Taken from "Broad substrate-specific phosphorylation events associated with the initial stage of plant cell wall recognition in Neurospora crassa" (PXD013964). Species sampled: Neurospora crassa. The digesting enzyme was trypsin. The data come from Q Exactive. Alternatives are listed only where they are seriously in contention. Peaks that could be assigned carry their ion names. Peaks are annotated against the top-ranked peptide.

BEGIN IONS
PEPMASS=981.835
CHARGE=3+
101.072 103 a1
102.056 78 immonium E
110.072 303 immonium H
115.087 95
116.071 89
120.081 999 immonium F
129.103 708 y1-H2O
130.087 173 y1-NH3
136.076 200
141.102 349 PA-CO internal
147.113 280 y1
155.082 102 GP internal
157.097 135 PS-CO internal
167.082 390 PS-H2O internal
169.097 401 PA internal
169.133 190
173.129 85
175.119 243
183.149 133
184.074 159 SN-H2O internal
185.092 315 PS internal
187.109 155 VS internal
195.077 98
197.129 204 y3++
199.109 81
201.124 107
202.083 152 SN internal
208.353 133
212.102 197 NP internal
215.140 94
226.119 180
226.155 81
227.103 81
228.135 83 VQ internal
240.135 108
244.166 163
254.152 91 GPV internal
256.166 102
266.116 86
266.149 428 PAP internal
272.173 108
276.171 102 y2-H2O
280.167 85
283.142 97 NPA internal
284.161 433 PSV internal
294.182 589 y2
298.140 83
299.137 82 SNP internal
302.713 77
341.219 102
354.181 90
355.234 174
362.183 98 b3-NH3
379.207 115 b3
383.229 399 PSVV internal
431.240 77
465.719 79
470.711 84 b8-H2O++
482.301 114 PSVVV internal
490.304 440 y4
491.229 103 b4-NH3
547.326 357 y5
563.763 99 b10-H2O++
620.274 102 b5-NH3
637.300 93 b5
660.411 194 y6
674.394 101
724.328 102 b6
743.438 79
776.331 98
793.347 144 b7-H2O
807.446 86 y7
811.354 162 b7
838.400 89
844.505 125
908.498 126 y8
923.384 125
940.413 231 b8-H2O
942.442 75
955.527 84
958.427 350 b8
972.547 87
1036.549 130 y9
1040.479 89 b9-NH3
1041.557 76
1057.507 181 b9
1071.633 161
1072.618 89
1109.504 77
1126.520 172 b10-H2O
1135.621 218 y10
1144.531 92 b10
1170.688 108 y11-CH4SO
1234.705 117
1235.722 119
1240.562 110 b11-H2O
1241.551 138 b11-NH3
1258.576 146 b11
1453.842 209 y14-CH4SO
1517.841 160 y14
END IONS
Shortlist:
- QLHEESSFVSNPAPSVVVQTM(+15.99)LGPVFK (99%)
Mods: oxidation on M21
Chemical formula: C132H207N33O41S
Share of listed intensity explained: 72%
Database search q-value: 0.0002
Protein: Woronin body major protein (hex-1, P87252)
Protein's organism: Neurospora crassa
Precursor neutral mass: 2942.483 Da